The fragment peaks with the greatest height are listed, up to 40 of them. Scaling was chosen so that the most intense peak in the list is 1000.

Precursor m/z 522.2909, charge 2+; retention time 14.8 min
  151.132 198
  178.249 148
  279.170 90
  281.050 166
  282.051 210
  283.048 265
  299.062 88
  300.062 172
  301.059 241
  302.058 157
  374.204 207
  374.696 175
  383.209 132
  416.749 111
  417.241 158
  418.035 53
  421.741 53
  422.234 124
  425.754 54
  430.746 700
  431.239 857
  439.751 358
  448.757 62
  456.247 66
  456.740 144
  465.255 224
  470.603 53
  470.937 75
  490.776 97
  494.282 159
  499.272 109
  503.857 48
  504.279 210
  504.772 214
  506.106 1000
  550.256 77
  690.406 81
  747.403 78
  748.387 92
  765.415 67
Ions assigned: 431.239 is b8-17^2; 430.746 is b8-18^2; 439.751 is b8^2; 374.204 is b7-18^2; 374.696 is b7-17^2; 383.209 is b7^2; 748.387 is b7-17; 279.170 is y2; 747.403 is b7-18; 765.415 is b7
Best hit: QRKGSAHLF
How sure: fairly high, 90%
Calculated monoisotopic mass: 1042.5672 Da; Precursor mass error: +0.0 ppm; Intensity explained: 36%

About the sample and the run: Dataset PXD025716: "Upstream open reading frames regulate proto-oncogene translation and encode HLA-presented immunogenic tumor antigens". Sampled organism(s): Homo sapiens. Experimental condition: material: CD34-enriched hematopoietic progenitor cells from mobilized blood; clinical group: benign (no hematological malignancy); extract: HLA class I peptides (W6/32 immunoaffinity); method: nano-LC-MS/MS, Orbitrap Fusion Lumos, CID, positive. A protease was not used on the sample before the peptides were measured. Fragmented using CID.